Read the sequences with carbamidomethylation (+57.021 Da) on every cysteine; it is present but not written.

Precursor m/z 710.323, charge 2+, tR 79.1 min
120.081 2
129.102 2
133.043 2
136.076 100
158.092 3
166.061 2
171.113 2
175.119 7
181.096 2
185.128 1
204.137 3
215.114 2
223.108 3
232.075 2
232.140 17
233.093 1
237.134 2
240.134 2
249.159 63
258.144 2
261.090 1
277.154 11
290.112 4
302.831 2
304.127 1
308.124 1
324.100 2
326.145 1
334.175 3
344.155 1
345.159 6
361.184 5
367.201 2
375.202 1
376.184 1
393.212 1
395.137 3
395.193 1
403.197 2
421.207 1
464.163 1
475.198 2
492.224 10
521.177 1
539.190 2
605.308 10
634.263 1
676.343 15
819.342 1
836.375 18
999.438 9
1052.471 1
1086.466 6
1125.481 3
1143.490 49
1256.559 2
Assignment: YIGSYCALMEGR - very strong, 99%
Share of listed intensity explained: 92%; Cleavages seen: 10 of 11; Protein match: Acetate kinase (ackA, B4EZD9); Residues: 313-324; Species: Proteus mirabilis; Neutral mass: 1418.631 Da
Peak annotations: [(133.043, "imm. C(cam)"), (136.076, "imm. Y"), (158.092, "y1-NH3"), (171.113, "IG internal"), (175.119, "y1"), (185.128, "AL internal"), (215.114, "y2-NH3"), (232.075, "CA internal"), (232.140, "y2"), (233.093, "ME-CO internal"), (240.134, "IGS-H2O internal"), (249.159, "a2"), (258.144, "IGS internal"), (261.090, "ME internal"), (277.154, "b2"), (290.112, "GSY-H2O internal"), (308.124, "GSY internal"), (324.100, "YC internal"), (334.175, "b3"), (344.155, "y3-NH3"), (345.159, "CAL internal"), (361.184, "y3"), (393.212, "a4"), (395.137, "YCA internal"), (403.197, "b4-H2O"), (421.207, "b4"), (475.198, "y4-NH3"), (492.224, "y4"), (605.308, "y5"), (676.343, "y6"), (819.342, "y7-NH3"), (836.375, "y7"), (999.438, "y8"), (1086.466, "y9"), (1125.481, "y10-H2O"), (1143.490, "y10")]

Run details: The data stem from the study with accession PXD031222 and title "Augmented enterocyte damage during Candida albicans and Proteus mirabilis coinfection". The study covers Candida albicans and Proteus mirabilis HI4320. The study asks why coinfection of enterocytes with Candida albicans and Proteus mirabilis causes more host cell damage than either microbe alone. For proteomics, P. mirabilis was grown in plain cell culture medium (KBM) or in Candida-conditioned KBM (CCM) for 5 h. Bacterial pellets (proteome) and supernatants (secretome) were analysed to compare hemolysin HpmA abundance. Sample details: strain: HI4320; medium: KBM cell culture medium; treatment: none (unconditioned medium); time: 5 h. The protein sample was treated with trypsin for digestion. Instrument for these spectra: Q Exactive HF.